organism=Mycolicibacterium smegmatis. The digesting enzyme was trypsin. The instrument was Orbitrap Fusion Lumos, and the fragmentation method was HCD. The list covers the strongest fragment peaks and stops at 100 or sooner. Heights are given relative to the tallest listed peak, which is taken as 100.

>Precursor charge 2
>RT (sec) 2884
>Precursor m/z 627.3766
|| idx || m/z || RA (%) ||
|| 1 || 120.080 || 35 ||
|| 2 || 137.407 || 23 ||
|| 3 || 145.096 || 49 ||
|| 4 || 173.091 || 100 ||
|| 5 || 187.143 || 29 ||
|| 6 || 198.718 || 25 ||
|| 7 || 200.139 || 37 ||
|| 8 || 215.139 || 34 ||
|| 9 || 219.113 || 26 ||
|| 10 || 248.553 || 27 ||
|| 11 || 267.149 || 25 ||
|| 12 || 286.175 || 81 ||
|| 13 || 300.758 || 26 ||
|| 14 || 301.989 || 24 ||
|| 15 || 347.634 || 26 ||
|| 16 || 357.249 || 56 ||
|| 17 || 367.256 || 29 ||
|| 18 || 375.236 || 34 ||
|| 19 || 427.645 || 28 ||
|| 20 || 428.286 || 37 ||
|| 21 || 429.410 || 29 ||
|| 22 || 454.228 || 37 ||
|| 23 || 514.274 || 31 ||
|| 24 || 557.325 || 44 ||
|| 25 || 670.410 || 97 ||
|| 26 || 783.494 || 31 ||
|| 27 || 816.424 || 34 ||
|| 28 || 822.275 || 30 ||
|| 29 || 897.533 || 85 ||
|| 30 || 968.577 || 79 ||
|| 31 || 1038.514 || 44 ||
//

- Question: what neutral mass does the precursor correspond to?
  In daltons, 1252.739, from (m/z − 1.00728) × 2.

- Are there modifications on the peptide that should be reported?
  Modifications to report: none.

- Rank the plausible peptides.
  #1 TALANIIEAPIK (prob. 99%)

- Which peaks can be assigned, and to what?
  145.10 → a2
173.09 → b2
286.18 → b3
357.25 → y3
428.29 → y4
454.23 → b5-17
557.33 → y5
670.41 → y6
783.49 → y7
897.53 → y8
968.58 → y9

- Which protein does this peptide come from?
  ABC-type polar-amino-acid transporter (MSMEG_3237, A0QXB2), residues 114 to 125; number of other genes with the same peptide: 1.

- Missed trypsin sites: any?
  None present.

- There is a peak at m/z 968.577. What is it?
  That's y9 at m/z 968.577, in other words the last 9 residues (ANIIEAPIK), charge 1+.

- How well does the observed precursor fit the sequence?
  m/z calculated: 627.3768. Resulting error: -0.4 ppm.